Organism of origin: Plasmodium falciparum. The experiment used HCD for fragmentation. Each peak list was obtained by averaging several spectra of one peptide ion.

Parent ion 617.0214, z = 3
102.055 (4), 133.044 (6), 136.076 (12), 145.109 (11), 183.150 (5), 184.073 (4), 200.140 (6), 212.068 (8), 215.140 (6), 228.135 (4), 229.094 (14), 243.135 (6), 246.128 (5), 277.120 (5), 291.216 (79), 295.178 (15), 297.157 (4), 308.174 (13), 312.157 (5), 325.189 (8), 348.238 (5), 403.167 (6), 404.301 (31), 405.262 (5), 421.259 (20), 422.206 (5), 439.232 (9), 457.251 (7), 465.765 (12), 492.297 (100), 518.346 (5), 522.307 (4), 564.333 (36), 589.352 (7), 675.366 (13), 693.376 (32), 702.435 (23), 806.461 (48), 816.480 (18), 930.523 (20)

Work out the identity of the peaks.
b3: 492.297
y1: 291.216
y5: 806.461
y3: 564.333
y4: 693.376
y2: 404.301
b5: 702.435
b2: 421.259
b7: 930.523
b6: 816.480
internal NN: 229.094
b1: 308.174
y4-H2O: 675.366
imm(Y): 136.076
cleaved tag: 145.109
internal PINN: 439.232
internal PIN: 325.189
b4: 589.352
internal IN-CO: 200.140
internal LEC[Carbamidomethyl]: 403.167
internal LE-CO: 215.140
imm(C(cam)): 133.044
internal LE: 243.135
internal IN: 228.135
imm(E): 102.055

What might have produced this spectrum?
[iTRAQ4plex]-YIAPINNILEC[Carbamidomethyl]IK[iTRAQ4plex] (confident, 99%)